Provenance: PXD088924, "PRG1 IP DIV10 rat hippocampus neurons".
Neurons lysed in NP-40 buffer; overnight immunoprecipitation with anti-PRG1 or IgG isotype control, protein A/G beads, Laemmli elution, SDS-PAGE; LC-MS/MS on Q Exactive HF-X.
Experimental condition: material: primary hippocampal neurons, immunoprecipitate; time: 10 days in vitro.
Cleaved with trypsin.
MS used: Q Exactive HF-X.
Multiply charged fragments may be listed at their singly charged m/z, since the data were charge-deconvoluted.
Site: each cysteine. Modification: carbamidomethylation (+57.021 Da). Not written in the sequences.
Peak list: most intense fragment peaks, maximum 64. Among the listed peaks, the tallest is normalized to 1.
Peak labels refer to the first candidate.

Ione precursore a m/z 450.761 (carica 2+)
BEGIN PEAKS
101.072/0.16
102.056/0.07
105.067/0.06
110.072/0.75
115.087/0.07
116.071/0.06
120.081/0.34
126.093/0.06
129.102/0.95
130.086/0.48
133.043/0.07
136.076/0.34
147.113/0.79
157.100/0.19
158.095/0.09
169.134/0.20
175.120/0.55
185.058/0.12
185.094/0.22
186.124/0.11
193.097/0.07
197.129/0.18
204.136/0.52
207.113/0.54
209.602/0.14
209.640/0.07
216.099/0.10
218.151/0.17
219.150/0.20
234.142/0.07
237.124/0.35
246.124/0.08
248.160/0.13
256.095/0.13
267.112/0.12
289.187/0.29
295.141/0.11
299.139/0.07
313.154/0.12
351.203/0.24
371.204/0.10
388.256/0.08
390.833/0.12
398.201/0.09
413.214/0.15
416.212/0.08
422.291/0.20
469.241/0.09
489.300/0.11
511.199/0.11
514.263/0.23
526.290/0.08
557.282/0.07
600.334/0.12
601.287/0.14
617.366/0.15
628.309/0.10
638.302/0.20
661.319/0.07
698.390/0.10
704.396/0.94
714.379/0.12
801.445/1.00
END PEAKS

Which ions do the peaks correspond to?
y1 = 147.113; y2 = 218.151; y3 = 289.187; y4 = 388.256; y5 = 489.300; y6 = 617.366; y7 = 704.396; y8 = 801.445; b2 = 197.129; y1-H2O = 129.102; y1-NH3 = 130.086; y6-NH3 = 600.334; a2 = 169.134; SQTV internal = 416.212; immonium Q = 101.072

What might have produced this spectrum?
VPSQTVAAK, firm, 99%

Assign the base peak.
The peak at m/z 801.445 belongs to y8, i.e. the last 8 residues (PSQTVAAK), charge 1+.

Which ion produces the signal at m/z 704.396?
m/z 704.396 is due to y7, that is, the last 7 residues (SQTVAAK), charge 1+.

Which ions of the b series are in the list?
b2.

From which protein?
DNA topoisomerase 2 (Top2b, A0A8I5Y7L4), residues 1474 to 1482.